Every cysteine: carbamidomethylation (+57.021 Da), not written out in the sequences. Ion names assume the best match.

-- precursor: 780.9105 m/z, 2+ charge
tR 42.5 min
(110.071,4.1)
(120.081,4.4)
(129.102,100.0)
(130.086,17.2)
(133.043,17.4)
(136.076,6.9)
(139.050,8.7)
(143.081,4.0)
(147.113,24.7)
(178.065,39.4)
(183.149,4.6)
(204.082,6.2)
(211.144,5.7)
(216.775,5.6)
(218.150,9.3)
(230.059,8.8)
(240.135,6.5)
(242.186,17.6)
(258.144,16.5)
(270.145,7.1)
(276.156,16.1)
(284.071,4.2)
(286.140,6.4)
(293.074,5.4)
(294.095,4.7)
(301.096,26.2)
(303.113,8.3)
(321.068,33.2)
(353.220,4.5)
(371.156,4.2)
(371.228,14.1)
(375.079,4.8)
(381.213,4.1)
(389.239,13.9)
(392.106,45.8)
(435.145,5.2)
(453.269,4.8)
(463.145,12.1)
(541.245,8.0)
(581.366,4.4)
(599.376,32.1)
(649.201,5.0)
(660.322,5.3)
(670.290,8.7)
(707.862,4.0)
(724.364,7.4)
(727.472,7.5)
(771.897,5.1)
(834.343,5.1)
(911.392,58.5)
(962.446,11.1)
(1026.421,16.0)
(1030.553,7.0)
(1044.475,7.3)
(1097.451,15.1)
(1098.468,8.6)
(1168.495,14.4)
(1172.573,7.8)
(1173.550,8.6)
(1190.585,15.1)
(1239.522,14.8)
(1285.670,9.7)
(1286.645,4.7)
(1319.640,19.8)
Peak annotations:
- y1 +K, 147.113
- y2 +E, 276.156
- y3 +L, 389.239
- y5 +PL, 599.376
- y6 +K, 727.472
- y8 +CE[Methyl], 1030.553
- y9 +C, 1190.585
- y10 +E, 1319.640
- y10^2+, 660.322
- y11^2+ +K, 724.364
- b2 +LK, 242.186
- b3 +E, 371.228
- b6 +CCE[Methyl], 834.343
- b7 +K, 962.446
- b9 +PL, 1172.573
- b10 +L, 1285.670
- b11^2+ +E, 707.862
- y1-18, 129.102
- y1-17, 130.086
- y2-18, 258.144
- y5-18, 581.366
- y9-17, 1173.550
- b3-18, 353.220
- precursor-18^2+, 771.897
- PLLE internal, 453.269
- Imm-C(cam), 133.043
Possible sequences:
- LKECCE[Methyl]KPLLEK (confidence 90%)
Mods: methylation on E6
Calculated monoisotopic mass: 1559.8051 Da
Precursor error: +0.8 ppm
Explained intensity: 47%
Bond coverage: 9 of 11
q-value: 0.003
Organism: Homo sapiens

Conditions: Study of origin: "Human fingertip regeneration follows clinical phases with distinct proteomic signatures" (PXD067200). Derived from Homo sapiens. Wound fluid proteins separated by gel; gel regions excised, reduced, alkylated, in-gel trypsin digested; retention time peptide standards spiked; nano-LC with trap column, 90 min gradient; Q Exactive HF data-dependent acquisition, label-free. Sample conditions: material: wound fluid; clinical group: fingertip amputation wound; treatment: silicone finger cap. Proteolysis: trypsin. Acquisition instrument: Q Exactive HF.